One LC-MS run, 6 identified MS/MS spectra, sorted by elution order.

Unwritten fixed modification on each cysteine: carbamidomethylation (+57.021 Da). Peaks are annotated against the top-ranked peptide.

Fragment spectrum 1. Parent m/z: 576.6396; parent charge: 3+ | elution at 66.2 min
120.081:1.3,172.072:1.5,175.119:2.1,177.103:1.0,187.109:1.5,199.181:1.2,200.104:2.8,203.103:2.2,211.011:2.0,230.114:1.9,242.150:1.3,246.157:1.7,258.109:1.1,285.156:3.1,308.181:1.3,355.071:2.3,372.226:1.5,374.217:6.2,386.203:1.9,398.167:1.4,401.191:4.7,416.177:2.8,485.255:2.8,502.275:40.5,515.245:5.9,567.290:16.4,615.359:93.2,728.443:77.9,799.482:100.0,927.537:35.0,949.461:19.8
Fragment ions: 175.119 is y1, 246.157 is y2, 374.217 is y3, 502.275 is y4, 615.359 is y5, 308.181 is y5++, 728.443 is y6, 799.482 is y7, 927.537 is y8, 187.109 is b2, 386.203 is b4, 515.245 is b5, 200.104 is int(AQ), 230.114 is int(QE-CO), 242.150 is int(LQ), 258.109 is int(QE), 416.177 is int(SAQE)
Putative IDs:
1. VSAQESQAQAILQQAR (high, 99%)
Elemental formula: C71H122N24O26 | Cleavages seen: 11 of 15 | From protein: Collagen alpha-1(V) chain (COL5A1, P20908) | Protein's organism: Homo sapiens

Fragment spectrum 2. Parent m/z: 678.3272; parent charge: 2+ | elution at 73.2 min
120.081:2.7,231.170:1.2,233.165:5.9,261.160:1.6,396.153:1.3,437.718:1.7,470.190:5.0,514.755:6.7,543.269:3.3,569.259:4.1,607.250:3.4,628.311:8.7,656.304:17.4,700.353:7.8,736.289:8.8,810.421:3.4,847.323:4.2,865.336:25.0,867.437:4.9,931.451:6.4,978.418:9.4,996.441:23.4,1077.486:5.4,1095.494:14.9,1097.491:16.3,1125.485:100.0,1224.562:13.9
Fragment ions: 231.170 is y2, 700.353 is y7, 1095.494 is y10, 261.160 is b2, 656.304 is b5, 996.441 is b9, 1125.485 is b10, 1224.562 is b11, 1077.486 is y10-H2O, 233.165 is a2, 628.311 is a5, 1097.491 is a10, 396.153 is int(EEH), 470.190 is int(PGGEE), 569.259 is int(PGGEEV), 120.081 is immonium F
Putative IDs:
1. FLEEHPGGEEVL (fairly high, 85%)
Elemental formula: C61H90N14O21 | Cleavages seen: 5 of 11 | From protein: Cytochrome b5 (CYB5A, P00167) | Protein's organism: Homo sapiens

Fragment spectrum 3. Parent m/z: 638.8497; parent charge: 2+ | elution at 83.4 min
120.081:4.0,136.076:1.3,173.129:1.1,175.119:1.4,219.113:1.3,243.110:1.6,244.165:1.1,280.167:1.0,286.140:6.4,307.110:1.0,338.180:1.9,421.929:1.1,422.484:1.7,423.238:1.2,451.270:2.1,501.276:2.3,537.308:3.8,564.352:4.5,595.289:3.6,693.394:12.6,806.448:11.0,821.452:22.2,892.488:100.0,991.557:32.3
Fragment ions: 175.119 is y1, 338.180 is y2, 451.270 is y3, 564.352 is y4, 693.394 is y5, 821.452 is y6, 892.488 is y7, 991.557 is y8, 286.140 is b3, 136.076 is immonium Y
Putative IDs:
1. GDIVAQELLYR (high, 99%)
Elemental formula: C57H93N15O18 | Cleavages seen: 8 of 10 | From protein: Mesoderm-specific transcript homolog protein (MEST, Q5EB52) | Protein's organism: Homo sapiens

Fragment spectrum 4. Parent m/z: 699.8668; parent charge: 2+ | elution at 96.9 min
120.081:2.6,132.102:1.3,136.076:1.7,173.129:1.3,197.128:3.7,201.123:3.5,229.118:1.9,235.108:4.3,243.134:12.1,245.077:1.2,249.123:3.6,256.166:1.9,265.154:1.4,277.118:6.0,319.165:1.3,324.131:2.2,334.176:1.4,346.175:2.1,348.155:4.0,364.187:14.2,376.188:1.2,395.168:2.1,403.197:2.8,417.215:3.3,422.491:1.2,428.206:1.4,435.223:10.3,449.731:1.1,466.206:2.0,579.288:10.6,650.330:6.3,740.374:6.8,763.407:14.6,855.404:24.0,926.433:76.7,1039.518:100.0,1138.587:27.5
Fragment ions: 132.102 is y1, 277.118 is b2, 348.155 is b3, 740.374 is b7, 855.404 is b8, 428.206 is b8++, 926.433 is b9, 1039.518 is b10, 1138.587 is b11, 243.134 is y2-H2O, 249.123 is a2, 201.123 is int(VE-CO), 229.118 is int(VE), 256.166 is int(ALA), 324.131 is int(AHD), 395.168 is int(AAHD), 120.081 is immonium F
Putative IDs:
1. FEALAAHDALVEL (high, 99%)
Elemental formula: C64H99N15O20 | Cleavages seen: 8 of 12 | From protein: Fumarate hydratase, mitochondrial (FH, P07954) | Protein's organism: Homo sapiens

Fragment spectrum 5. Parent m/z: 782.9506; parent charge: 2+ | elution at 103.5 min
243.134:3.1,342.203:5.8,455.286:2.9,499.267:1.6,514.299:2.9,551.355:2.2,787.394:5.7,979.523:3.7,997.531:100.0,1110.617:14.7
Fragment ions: 514.299 is y4, 787.394 is y7, 997.531 is y9, 499.267 is y9++, 1110.617 is y10, 243.134 is b2, 342.203 is b3, 455.286 is b4, 979.523 is y9-H2O
Putative IDs:
1. IEVLLPLGSEPELR (fairly high, 90%)
Elemental formula: C71H121N17O22 | Cleavages seen: 6 of 13 | From protein: Acyl-coenzyme A thioesterase 9, mitochondrial (ACOT9, Q9Y305) | Protein's organism: Homo sapiens

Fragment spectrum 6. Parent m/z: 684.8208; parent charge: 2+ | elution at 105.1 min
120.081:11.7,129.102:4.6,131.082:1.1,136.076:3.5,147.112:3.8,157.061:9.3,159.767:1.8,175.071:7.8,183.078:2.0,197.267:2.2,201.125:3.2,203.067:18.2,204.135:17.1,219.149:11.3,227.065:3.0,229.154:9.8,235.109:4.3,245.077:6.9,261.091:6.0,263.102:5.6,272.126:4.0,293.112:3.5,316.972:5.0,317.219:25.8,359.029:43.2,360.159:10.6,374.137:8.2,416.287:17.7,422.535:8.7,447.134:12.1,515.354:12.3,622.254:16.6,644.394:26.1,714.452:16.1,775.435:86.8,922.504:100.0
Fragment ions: 147.112 is y1, 204.135 is y2, 317.219 is y3, 416.287 is y4, 515.354 is y5, 644.394 is y6, 775.435 is y7, 922.504 is y8, 203.067 is b2, 447.134 is b4, 129.102 is y1-H2O, 175.071 is a2, 227.065 is int(DE-H2O), 235.109 is int(DF-CO), 245.077 is int(DE), 261.091 is int(ME), 263.102 is int(DF), 360.159 is int(MEV), 120.081 is immonium F
Putative IDs:
1. SDEDFMEVVLGK (high, 99%)
Elemental formula: C59H93N13O22S | Cleavages seen: 9 of 11 | From protein: Peroxisomal multifunctional enzyme type 2 (HSD17B4, P51659) | Protein's organism: Homo sapiens

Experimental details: Taxonomy: Homo sapiens. The sample: clinical group: ovarian cancer metastasis; extract: ECM enrichment, urea solubilization, trypsin digest. Protein cleavage by trypsin. Acquired on Q Exactive.